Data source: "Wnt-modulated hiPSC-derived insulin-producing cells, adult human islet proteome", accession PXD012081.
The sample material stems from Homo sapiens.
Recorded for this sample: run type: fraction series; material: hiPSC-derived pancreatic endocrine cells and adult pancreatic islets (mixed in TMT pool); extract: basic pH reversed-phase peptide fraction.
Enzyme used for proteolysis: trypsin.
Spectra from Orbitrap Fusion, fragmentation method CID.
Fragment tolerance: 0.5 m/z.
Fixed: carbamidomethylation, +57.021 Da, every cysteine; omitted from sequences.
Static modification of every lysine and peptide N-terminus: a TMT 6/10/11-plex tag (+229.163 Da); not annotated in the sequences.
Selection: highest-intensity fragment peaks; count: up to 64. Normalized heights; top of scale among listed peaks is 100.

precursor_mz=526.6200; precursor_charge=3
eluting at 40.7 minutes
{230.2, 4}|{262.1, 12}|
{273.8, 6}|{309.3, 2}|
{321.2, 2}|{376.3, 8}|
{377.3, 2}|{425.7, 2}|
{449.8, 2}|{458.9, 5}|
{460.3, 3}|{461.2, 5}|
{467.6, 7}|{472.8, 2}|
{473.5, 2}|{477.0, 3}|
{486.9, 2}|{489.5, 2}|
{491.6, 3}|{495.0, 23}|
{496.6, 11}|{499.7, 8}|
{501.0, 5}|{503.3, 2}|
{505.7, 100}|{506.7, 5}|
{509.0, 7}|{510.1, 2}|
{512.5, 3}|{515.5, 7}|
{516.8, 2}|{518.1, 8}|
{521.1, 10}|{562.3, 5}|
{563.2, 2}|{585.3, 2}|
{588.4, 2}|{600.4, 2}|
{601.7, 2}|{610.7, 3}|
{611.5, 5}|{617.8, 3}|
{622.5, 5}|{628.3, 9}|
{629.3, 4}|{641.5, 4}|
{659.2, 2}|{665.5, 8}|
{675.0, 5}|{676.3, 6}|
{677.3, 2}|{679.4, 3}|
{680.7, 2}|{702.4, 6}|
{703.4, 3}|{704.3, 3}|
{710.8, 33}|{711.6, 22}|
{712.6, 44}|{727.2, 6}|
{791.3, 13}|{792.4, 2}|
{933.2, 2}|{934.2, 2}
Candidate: CRVPCNWK, 90%
Matched intensity: 10% | Measured neutral mass: 1576.838 Da
Peak labels: 628.3 is b3-NH3, 376.3 is y1, 518.1 is a2, 676.3 is y3, 562.3 is y2, 629.3 is b3-NH3 M+1, 677.3 is y3 M+1, 563.2 is y2 M+1, 377.3 is y1 M+1